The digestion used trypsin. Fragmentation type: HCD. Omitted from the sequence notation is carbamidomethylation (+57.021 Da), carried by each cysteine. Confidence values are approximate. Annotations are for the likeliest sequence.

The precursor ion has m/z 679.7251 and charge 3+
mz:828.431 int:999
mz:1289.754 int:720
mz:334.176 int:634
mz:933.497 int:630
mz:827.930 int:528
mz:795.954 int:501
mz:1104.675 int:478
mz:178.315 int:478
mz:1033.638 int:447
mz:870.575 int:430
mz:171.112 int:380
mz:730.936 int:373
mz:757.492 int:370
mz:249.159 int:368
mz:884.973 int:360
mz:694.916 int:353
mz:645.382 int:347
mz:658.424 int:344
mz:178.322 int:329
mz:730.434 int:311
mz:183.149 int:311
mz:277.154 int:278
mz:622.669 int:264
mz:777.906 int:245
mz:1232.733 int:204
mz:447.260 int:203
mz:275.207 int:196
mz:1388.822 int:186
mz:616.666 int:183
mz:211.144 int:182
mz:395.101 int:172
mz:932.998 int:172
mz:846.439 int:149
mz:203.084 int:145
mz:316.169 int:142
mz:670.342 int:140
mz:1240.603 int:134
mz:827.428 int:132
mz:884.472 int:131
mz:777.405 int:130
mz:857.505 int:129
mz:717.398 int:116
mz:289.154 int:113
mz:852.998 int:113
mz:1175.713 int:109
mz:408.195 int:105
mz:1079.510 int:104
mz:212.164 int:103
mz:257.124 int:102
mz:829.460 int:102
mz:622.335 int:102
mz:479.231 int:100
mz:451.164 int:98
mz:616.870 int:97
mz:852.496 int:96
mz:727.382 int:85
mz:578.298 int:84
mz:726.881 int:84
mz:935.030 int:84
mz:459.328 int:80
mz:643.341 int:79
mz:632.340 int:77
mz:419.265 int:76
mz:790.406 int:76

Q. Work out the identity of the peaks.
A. 275.21 y2+, 459.33 y4+, 658.42 y6+, 757.49 y7+, 870.58 y8+, 1033.64 y9+, 1104.68 y10+, 1175.71 y11+, 1232.73 y12+, 616.87 y12++, 1289.75 y13+, 645.38 y13++, 1388.82 y14+, 694.92 y14++, 730.43 y15++, 795.95 y16++, 852.50 y17++, 171.11 b2+, 334.18 b3+, 447.26 b4+, 578.30 b5+, 316.17 b3-H2O+, 419.27 a4+, 203.08 internal MA, 249.16 internal YL-CO, 257.12 internal GGAA, 277.15 internal YL, 408.20 internal YLM, 479.23 internal YLMA, 730.94 y15++ isotope, 853.00 y17++ isotope

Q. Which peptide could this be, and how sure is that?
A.
* AVYLMAVGGAAYLVAQAIKK (prob. 0.99)

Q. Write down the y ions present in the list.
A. y2, y4, y6, y7, y8, y9, y10, y11, y12, y13, y14, y15, y16 and y17.

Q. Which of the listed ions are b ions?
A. b2, b3, b4 and b5.